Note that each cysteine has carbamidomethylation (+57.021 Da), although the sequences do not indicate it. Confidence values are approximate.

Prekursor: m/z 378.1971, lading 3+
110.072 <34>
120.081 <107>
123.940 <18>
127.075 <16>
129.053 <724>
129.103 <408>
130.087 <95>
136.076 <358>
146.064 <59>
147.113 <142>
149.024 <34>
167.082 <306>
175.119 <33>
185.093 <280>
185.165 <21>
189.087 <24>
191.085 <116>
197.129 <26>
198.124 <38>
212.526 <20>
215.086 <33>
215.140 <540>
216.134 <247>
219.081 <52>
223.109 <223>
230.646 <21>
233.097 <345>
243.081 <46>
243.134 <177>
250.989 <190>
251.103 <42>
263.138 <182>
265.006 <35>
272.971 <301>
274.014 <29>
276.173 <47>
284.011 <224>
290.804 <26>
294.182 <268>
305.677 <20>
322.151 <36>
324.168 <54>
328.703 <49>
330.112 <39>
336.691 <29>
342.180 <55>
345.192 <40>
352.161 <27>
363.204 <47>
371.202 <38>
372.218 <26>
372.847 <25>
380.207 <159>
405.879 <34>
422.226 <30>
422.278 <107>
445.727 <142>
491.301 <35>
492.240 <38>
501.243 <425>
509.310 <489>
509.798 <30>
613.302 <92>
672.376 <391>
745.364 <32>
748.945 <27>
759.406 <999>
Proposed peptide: LEMSYSKFK
How sure: confident
Modifications: none
Monoisotopic mass: 1131.5634 Da
Precursor mass error: +5.3 ppm
Share of listed intensity explained: 61%
Protein: UDP-N-acetylglucosamine--dolichyl-phosphate N-acetylglucosaminephosphotransferase (DPAGT1, Q9H3H5)
Location: 314-322
Observed mass: 1131.569 Da
Order not shown by the fragments: L1-E2
Ions assigned:
- 147.113: y1
- 294.182: y2
- 422.278: y3
- 509.310: y4
- 672.376: y5
- 336.691: y5++
- 759.406: y6
- 380.207: y6++
- 445.727: y7++
- 243.134: b2
- 129.103: y1-H2O
- 130.087: y1-NH3
- 276.173: y2-H2O
- 491.301: y4-H2O
- 371.202: y6-H2O++
- 501.243: y8-H2O++
- 215.140: a2
- 191.085: internal MS-CO
- 198.124: internal SK-H2O
- 216.134: internal SK
- 219.081: internal MS
- 223.109: internal SY-CO
- 251.103: internal SY
- 345.192: internal SKF-H2O
- 363.204: internal SKF
- 120.081: immonium F
- 136.076: immonium Y

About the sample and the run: Species sampled: Homo sapiens. The proteins had been digested by trypsin. Method used for fragmentation: HCD.